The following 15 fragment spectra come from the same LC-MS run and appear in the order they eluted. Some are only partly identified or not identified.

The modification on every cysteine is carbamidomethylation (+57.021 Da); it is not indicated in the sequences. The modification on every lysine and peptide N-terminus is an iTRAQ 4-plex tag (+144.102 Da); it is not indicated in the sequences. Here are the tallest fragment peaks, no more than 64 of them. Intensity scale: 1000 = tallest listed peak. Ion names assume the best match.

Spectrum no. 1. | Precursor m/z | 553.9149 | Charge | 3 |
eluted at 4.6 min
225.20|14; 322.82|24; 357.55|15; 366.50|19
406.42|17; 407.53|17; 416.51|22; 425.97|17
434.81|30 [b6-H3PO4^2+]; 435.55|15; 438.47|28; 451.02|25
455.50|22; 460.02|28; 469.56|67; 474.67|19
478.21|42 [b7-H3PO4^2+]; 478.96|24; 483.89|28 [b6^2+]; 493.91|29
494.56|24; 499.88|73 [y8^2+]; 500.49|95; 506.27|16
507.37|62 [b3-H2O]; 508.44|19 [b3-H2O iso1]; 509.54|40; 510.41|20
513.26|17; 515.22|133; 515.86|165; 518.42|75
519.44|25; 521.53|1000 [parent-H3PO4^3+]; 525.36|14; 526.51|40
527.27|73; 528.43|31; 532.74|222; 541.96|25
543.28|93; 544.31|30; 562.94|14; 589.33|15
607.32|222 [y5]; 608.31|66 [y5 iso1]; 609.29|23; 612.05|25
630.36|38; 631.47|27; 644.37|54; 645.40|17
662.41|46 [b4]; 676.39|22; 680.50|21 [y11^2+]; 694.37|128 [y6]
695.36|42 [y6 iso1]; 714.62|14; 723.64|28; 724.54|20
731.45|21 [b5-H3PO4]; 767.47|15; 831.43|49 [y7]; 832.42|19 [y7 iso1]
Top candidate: RHSHS(ph)HSPM(ox)STR
Estimated probability: 80%
Next best: RHS(ph)HSHSPM(ox)STR 15%
Localization is not certain.

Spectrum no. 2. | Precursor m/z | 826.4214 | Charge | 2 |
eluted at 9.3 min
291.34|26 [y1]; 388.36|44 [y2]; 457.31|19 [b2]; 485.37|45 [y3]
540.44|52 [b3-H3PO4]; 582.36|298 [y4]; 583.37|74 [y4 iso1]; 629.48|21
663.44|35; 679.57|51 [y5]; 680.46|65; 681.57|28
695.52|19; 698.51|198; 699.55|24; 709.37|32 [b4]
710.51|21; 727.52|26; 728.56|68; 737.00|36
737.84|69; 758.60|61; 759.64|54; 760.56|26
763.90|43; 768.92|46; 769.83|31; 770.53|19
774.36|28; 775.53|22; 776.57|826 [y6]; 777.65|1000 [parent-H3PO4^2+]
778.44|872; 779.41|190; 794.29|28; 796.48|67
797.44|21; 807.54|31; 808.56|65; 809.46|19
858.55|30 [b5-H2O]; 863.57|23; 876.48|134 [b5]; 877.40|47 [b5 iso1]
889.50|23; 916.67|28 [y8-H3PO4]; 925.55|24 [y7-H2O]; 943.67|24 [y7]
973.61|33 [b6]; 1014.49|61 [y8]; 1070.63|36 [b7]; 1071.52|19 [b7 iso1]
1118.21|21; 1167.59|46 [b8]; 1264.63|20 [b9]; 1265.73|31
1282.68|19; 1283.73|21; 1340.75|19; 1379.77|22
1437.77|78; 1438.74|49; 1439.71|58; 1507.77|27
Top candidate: RRT(ph)AS(ph)PPPPPK
Estimated probability: 99%
Formula: C61[13C]6H116N20[15N]2O22P2 | Mass error: +1.9 ppm | Order not shown by the fragments: R1-R2

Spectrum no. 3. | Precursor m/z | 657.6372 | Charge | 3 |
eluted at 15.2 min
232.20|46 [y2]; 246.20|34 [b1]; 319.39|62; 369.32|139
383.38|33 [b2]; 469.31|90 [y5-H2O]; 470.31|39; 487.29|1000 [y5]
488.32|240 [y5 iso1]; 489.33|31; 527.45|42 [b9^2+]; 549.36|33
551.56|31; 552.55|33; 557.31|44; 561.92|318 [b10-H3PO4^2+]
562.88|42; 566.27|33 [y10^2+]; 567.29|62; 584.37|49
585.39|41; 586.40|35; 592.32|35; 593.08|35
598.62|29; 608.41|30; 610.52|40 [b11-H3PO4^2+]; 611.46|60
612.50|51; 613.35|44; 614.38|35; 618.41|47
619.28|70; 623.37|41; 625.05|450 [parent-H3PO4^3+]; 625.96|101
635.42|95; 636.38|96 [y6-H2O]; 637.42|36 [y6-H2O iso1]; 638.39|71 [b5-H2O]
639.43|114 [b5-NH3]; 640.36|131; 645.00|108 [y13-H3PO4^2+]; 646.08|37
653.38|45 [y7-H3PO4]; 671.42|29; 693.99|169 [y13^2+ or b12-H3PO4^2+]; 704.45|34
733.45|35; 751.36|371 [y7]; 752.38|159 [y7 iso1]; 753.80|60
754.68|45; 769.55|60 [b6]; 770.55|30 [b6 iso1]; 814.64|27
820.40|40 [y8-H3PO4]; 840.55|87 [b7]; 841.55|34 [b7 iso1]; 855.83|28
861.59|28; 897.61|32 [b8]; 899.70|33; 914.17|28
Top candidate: THTTALAGRS(ph)PS(ph)PASGR
Estimated probability: 90%
Next best: THTTALAGRS(ph)PSPAS(ph)GR 5%
Localization is not certain.
Formula: C72[13C]3H129N26[15N]O31P2 | Mass error: +0.2 ppm | Order not shown by the fragments: T3-L6, P11-S12, P13-S15, G16-R17

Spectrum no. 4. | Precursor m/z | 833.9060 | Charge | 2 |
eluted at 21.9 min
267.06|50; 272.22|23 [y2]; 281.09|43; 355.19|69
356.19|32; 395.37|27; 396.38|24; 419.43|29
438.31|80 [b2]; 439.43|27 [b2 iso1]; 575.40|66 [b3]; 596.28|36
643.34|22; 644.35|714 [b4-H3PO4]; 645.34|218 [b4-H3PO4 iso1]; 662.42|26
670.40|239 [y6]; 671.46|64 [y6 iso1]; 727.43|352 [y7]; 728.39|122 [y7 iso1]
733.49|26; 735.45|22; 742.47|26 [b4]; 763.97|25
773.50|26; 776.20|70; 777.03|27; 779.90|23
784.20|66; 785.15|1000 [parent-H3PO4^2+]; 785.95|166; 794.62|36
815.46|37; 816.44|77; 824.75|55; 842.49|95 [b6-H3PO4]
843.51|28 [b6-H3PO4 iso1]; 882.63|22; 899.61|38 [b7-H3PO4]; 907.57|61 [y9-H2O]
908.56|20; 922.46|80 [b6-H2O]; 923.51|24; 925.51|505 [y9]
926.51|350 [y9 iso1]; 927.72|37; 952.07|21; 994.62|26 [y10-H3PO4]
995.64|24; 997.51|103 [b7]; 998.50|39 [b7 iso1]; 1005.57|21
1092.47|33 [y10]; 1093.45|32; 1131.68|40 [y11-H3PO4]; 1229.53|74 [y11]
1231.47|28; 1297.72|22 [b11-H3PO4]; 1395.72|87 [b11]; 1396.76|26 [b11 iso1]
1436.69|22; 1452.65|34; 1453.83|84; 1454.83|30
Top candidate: HRHS(ph)PTGPPGFPR
Estimated probability: 95%
Formula: C68[13C]3H108N24[15N]O20P | Mass error: -2.2 ppm | Order not shown by the fragments: H1-R2, P5-T6, P8-F11, P12-R13

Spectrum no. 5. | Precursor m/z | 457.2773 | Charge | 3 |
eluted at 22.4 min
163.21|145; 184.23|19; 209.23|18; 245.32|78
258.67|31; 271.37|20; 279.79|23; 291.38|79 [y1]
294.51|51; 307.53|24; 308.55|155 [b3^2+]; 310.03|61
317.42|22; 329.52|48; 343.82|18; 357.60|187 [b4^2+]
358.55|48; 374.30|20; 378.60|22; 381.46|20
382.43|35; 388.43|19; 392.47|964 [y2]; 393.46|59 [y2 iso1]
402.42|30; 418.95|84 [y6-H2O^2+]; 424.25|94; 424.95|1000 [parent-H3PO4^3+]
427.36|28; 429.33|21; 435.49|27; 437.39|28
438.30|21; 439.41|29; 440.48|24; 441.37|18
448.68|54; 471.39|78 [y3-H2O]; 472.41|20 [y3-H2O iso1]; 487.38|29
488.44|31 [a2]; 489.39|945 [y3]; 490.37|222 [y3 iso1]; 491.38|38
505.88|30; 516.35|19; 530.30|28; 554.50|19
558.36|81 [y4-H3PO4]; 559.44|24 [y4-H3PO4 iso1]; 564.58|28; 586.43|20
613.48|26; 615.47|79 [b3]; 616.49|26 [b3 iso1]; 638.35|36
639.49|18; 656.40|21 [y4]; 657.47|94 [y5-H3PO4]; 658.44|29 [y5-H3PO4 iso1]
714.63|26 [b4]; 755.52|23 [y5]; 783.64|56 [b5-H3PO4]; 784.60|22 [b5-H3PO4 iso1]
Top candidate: KVVVS(ph)PTK
Estimated probability: 99%
Formula: C51[13C]9H109N13[15N]3O17P | Mass error: -0.5 ppm | Order not shown by the fragments: K1-V3

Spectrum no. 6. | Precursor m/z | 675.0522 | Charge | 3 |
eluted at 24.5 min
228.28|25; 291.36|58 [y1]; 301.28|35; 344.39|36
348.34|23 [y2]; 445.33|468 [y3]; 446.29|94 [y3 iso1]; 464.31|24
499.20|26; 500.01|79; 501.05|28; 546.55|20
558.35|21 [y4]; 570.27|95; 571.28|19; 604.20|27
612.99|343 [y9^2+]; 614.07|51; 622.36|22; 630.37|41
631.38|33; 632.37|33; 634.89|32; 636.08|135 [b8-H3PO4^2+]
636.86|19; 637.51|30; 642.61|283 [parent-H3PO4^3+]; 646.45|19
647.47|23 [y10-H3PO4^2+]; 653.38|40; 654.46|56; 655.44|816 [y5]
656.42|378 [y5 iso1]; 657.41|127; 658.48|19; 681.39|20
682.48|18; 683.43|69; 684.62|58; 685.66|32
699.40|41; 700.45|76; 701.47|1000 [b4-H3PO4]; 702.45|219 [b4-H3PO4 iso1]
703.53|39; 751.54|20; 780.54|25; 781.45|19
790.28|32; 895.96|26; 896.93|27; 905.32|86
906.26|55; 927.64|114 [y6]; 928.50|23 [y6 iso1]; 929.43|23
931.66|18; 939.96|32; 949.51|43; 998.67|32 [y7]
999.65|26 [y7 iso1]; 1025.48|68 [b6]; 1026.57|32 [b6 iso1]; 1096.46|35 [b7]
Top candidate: TNKS(ph)PEAKPLPGK
Estimated probability: 95%
Formula: C76[13C]12H152N21[15N]4O26P | Mass error: -0.7 ppm | Order not shown by the fragments: T1-S4, P5-E6

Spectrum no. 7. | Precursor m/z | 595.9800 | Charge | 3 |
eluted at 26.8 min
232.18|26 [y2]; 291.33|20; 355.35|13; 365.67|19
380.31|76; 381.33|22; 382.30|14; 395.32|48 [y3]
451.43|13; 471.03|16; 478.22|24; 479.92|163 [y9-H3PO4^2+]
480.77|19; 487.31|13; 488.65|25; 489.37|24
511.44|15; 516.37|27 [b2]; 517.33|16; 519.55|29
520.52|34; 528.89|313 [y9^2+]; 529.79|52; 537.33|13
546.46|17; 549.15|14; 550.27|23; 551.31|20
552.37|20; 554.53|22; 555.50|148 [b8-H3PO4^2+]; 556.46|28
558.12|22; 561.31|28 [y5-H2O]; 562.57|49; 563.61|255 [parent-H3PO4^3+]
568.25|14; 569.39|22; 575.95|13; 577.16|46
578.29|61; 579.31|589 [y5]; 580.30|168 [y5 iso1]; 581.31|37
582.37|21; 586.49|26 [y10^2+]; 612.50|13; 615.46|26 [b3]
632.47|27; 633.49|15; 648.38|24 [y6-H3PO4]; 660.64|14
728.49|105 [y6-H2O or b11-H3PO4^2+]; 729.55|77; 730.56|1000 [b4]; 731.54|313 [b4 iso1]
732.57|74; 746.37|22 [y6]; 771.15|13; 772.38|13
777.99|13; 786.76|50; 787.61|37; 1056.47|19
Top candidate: VKVDGPRS(ph)PSYGR
Estimated probability: 98%
Formula: C69[13C]6H125N22[15N]2O24P | Mass error: +0.2 ppm | Order not shown by the fragments: V1-K2, G5-R7, P9-S10, G12-R13

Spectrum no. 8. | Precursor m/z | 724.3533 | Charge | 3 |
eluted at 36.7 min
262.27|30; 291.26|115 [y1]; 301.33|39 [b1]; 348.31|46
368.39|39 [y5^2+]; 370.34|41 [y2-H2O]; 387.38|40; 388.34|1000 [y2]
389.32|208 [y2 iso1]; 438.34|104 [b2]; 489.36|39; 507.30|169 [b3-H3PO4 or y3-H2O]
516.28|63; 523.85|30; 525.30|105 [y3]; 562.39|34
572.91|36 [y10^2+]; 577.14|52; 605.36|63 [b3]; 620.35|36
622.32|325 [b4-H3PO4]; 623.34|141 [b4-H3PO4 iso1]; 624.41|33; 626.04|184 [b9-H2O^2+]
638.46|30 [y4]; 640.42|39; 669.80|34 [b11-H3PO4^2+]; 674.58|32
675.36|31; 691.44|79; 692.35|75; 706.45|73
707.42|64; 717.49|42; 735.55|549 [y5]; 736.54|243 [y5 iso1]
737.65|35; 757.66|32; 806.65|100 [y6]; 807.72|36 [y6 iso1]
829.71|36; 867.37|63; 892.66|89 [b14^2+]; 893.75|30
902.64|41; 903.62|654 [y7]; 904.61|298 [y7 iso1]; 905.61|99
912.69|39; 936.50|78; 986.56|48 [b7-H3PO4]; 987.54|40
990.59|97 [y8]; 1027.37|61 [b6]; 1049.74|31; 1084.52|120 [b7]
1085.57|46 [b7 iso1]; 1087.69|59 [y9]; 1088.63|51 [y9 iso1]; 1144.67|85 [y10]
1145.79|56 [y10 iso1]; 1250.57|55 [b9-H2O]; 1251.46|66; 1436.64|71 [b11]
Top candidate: RHS(ph)DFCGPSPAPLHPK
Estimated probability: 95%
Formula: C87[13C]6H144N27[15N]2O27PS | Mass error: -0.3 ppm | Order not shown by the fragments: D4-C6

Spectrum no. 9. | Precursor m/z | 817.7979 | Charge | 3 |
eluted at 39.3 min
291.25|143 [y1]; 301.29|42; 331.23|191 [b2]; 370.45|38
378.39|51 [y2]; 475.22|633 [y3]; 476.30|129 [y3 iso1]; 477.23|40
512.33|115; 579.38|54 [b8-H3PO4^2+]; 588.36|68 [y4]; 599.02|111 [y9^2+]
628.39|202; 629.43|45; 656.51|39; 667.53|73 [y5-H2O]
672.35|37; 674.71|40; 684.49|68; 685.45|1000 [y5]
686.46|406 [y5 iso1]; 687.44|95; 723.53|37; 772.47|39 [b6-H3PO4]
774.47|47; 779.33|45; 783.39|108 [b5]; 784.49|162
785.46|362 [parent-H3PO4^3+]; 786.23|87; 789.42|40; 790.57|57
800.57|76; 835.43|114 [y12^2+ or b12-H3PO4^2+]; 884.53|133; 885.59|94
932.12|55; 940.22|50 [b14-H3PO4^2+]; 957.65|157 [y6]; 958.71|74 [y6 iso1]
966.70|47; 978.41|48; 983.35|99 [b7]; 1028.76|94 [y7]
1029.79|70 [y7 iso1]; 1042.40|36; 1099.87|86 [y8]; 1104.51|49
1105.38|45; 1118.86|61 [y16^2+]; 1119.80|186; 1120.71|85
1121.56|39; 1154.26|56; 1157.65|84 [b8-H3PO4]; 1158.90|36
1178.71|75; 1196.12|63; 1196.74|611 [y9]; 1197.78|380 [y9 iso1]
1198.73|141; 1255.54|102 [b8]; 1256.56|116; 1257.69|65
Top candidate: ADS(ph)RESLKPAAKPLPSK
Estimated probability: 60%
Next best: ADSRES(ph)LKPAAKPLPSK 40%
Localization is not certain.

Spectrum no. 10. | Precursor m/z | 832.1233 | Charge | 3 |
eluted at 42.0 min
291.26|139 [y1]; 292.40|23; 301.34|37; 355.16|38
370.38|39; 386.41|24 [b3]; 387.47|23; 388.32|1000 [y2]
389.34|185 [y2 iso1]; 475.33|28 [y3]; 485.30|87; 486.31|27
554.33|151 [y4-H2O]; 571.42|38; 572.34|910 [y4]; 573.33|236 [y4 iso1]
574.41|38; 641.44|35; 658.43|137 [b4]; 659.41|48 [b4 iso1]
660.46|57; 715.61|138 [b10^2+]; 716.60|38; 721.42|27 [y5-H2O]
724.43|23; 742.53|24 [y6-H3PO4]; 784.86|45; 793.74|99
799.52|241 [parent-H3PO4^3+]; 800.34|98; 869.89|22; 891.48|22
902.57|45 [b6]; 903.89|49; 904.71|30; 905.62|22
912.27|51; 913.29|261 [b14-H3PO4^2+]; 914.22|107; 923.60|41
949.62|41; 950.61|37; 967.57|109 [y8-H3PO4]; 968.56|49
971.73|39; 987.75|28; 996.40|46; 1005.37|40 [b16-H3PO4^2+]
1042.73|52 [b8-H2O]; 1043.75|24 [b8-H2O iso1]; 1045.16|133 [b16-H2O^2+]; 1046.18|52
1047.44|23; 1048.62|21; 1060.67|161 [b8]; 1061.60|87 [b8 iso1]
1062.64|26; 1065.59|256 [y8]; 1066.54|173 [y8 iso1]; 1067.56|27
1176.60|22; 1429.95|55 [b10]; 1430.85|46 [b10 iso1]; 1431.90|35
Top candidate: SGPKPFSAPKPQTS(ph)PSPK
Estimated probability: 75%
Next best: SGPKPFSAPKPQT(ph)SPSPK 20%
Localization is not certain.

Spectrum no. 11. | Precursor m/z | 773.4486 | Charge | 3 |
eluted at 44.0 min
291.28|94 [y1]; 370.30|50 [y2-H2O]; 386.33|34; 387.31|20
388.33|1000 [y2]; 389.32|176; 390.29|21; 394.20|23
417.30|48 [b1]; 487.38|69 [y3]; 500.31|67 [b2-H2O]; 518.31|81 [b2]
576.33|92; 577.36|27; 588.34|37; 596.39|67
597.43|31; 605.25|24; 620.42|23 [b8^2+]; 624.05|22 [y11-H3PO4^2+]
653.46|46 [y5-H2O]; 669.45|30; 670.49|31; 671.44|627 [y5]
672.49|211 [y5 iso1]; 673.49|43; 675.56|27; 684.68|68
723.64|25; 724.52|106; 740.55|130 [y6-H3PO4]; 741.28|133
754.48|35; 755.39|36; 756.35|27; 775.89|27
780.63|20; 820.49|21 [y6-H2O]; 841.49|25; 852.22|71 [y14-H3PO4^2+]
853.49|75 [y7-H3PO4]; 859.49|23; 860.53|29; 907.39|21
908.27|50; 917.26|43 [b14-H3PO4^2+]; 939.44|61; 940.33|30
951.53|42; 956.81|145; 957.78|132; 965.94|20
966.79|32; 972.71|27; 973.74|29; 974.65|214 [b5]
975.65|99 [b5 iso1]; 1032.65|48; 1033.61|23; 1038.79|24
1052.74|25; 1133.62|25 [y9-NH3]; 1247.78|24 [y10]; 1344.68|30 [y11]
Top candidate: KTPSKPPAQLS(ph)PSVPK
Estimated probability: 95%
Formula: C91[13C]12H177N24[15N]4O29P | Mass error: -0.8 ppm | Order not shown by the fragments: P3-K5, P7-A8, Q9-S11, P12-S13

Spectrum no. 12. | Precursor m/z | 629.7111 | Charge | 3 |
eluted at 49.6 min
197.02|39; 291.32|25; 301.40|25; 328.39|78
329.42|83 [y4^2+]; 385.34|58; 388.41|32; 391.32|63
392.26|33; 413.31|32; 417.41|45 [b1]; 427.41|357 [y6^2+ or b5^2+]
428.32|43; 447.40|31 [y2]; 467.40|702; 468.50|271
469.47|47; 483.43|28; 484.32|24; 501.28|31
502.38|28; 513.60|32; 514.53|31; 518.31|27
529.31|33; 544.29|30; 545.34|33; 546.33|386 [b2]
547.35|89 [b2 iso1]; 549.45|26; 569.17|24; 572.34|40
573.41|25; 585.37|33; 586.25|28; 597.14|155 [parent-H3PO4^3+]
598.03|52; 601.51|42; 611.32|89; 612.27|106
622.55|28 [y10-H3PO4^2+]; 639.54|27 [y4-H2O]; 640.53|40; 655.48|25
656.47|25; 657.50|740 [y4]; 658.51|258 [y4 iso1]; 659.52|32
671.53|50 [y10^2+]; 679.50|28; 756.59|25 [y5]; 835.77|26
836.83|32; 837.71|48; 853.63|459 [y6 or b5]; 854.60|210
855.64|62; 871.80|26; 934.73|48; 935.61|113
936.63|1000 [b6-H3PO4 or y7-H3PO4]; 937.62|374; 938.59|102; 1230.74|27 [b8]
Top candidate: KEPPLT(ph)PVPLKR
Estimated probability: 99%
Formula: C76[13C]9H148N20[15N]3O22P | Mass error: -0.3 ppm | Order not shown by the fragments: P3-P7, P9-L10, K11-R12

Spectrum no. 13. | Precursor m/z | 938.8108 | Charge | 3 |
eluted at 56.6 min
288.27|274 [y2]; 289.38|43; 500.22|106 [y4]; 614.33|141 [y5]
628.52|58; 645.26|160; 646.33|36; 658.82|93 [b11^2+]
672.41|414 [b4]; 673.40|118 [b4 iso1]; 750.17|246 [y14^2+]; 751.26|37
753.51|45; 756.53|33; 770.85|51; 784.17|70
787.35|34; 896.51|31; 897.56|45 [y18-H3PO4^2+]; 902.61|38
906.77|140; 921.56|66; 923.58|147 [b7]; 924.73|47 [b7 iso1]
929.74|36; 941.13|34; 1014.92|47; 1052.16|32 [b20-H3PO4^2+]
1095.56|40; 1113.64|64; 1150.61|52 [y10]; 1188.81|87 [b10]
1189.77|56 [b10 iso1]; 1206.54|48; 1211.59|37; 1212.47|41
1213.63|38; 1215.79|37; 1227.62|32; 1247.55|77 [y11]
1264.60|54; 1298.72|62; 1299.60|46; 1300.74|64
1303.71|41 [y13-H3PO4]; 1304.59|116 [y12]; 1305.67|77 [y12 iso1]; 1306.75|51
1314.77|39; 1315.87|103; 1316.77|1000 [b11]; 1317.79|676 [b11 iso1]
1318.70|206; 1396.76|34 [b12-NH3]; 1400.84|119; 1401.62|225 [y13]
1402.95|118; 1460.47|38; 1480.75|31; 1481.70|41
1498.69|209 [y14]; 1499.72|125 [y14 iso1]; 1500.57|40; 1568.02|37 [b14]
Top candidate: GTPKPPGPPAQPPGPPNASS(ph)NPDLR
Estimated probability: 50%
Next best: GTPKPPGPPAQPPGPPNAS(ph)SNPDLR 45%
Localization is not certain.

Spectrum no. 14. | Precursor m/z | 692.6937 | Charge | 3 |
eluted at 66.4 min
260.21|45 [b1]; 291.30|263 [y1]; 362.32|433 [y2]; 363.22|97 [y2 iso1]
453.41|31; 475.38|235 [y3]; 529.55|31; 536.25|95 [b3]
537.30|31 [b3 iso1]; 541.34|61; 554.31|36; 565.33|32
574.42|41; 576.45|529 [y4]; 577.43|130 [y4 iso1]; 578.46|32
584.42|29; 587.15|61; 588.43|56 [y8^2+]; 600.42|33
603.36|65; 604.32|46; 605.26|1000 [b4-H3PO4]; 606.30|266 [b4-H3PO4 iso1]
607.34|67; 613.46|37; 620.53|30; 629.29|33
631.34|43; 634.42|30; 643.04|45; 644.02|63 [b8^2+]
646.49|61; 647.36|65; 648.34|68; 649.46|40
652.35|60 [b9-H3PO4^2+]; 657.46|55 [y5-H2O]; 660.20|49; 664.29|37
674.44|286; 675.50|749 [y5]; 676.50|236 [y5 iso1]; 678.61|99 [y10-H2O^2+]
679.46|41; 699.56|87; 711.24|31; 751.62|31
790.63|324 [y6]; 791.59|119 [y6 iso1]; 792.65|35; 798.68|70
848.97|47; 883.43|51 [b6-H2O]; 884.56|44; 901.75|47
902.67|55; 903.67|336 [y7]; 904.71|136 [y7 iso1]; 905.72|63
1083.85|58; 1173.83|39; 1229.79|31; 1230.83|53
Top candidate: DM(ox)ES(ph)PTKLDVTLAK
Estimated probability: 80%
Next best: DM(ox)ESPT(ph)KLDVTLAK 15%
Localization is not certain.

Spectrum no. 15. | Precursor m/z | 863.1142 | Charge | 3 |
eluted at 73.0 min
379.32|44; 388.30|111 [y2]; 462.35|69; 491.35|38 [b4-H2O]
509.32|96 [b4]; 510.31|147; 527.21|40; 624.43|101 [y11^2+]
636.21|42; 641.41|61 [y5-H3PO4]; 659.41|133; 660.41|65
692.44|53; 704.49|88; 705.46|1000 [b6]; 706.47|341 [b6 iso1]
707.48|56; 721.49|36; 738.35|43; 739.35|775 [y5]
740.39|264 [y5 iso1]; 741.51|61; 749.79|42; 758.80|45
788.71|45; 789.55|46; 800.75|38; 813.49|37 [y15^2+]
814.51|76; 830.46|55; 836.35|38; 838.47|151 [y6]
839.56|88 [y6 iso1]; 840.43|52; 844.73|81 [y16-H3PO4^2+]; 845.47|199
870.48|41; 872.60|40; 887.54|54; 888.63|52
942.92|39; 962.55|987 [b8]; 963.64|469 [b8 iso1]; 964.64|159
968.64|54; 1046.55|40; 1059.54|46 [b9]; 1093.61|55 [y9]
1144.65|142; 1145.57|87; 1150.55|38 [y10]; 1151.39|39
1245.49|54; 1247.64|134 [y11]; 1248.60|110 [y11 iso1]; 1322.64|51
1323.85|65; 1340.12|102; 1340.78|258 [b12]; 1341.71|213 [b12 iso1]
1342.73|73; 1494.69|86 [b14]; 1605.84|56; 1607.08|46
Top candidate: VPPAPVPCPPPSPGPSAVPSS(ph)PK
Estimated probability: 75%
Next best: VPPAPVPCPPPSPGPSAVPS(ph)SPK 20%
Localization is not certain.

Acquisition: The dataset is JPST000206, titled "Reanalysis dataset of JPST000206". This one is from Homo sapiens. Sample conditions: strain: HCT116; material: cells; extract: IMAC phosphopeptide enrichment; itraq mix: metastatic clone (116, 117) and non-metastatic parent clone (114, 115). Cleavage enzyme: trypsin. Spectra were acquired on LTQ Orbitrap Velos. MS2 resolution: low (0.5 m/z tolerance).